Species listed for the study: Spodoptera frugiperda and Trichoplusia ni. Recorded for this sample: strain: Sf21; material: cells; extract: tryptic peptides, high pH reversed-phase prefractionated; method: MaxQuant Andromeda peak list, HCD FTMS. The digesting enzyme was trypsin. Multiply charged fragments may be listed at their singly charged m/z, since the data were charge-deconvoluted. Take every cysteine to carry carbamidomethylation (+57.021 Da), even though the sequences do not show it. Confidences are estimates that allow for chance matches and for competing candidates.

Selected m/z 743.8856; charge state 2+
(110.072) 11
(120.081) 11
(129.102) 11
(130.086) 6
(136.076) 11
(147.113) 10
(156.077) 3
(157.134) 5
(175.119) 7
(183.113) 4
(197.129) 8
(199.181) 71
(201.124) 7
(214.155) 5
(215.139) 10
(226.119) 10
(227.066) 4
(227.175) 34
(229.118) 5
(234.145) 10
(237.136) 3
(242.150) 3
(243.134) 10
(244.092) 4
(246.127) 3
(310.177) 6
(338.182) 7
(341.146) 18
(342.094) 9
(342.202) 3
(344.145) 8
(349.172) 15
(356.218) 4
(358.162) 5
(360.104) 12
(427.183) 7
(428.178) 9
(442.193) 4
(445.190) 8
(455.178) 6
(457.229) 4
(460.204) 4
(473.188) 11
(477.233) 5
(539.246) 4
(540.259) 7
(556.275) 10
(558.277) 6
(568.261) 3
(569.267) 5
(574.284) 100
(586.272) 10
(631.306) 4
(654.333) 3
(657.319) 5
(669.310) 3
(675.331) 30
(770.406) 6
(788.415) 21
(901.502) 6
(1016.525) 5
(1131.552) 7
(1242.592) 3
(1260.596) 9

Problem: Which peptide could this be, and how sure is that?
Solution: LLEDDILTPQDSK
ID confidence: 99%

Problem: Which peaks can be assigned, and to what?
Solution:
y1 147.113
y2 234.145
y3 349.172
y4 477.233
y5 574.284
y6 675.331
y7 788.415
y8 901.502
y9 1016.525
y10 1131.552
y11 1260.596
b2 227.175
b3 356.218
b5 586.272
y1-H2O 129.102
y1-NH3 130.086
y4-NH3 460.204
y5-H2O 556.275
y6-H2O 657.319
y7-H2O 770.406
y11-H2O 1242.592
b5-H2O 568.261
a2 199.181
a5 558.277
int(LT-H2O) 197.129
int(DI-CO) 201.124
int(LT) 215.139
int(PQ) 226.119
int(DI) 229.118
int(LE) 243.134
int(QD) 244.092
int(PQD) 341.146
int(EDD-H2O) 342.094
int(DIL) 342.202
int(DDI) 344.145
int(LED) 358.162
int(EDD) 360.104
int(PQDS) 428.178
int(TPQD) 442.193
int(DDIL) 457.229
int(LEDD) 473.188

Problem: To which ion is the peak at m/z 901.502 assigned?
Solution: m/z 901.502 is identified as y8, representing the last 8 residues (ILTPQDSK), charge 1+.